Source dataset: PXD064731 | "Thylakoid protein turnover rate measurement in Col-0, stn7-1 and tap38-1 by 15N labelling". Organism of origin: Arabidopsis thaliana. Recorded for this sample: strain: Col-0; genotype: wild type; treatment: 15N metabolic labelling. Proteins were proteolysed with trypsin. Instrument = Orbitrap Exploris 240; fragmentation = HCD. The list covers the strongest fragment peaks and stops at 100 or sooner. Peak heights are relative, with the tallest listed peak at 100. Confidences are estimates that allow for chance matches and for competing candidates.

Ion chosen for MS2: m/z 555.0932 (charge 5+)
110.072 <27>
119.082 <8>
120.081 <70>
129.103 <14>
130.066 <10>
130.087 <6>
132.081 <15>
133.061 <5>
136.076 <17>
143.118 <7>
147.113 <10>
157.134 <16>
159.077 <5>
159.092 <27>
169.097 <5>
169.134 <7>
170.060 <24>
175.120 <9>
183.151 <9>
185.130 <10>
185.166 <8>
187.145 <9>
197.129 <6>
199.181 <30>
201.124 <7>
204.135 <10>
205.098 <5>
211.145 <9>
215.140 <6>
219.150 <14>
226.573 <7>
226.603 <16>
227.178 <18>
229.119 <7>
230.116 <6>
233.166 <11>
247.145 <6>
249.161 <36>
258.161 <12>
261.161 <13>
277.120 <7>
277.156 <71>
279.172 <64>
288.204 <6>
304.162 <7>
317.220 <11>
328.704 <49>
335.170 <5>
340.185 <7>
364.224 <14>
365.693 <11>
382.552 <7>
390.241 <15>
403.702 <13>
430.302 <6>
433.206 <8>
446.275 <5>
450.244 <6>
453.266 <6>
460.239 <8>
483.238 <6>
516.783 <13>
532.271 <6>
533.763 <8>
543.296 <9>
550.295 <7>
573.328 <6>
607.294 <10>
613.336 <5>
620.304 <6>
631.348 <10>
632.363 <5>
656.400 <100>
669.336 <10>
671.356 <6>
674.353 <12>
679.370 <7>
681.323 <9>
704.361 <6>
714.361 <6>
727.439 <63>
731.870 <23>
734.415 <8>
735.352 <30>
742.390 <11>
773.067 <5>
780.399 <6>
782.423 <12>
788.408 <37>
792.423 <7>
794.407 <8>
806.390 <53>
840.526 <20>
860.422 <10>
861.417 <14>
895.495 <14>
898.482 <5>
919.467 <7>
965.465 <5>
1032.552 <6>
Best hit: WVFHIGQNTILDSDLHLLHVEER
Match confidence: near certain
Lower-ranked matches: -
Modified residues: none | Chemical formula: C126H191N35O36 | Mass error: +3.8 ppm | Intensity explained: 24% | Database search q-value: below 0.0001 | Observed mass: 2770.430 Da
Assigned peaks: {"immonium H": 110.072, "immonium F": 120.081, "immonium W": 159.092, "y1": 175.120, "a2": 258.161, "y2": 304.162, "y5++": 335.170, "y9+++": 382.552, "y3": 433.206, "b8-NH3++": 483.238, "y8++": 516.783, "y4": 532.271, "b9-NH3++": 533.763, "y9++": 573.328, "y5": 669.336, "y11++": 674.353, "b12-NH3++": 704.361, "y12++": 731.870, "y20+++": 780.399, "y6": 782.423, "y13++": 788.408, "y7": 895.495, "b8-NH3": 965.465, "y8": 1032.552}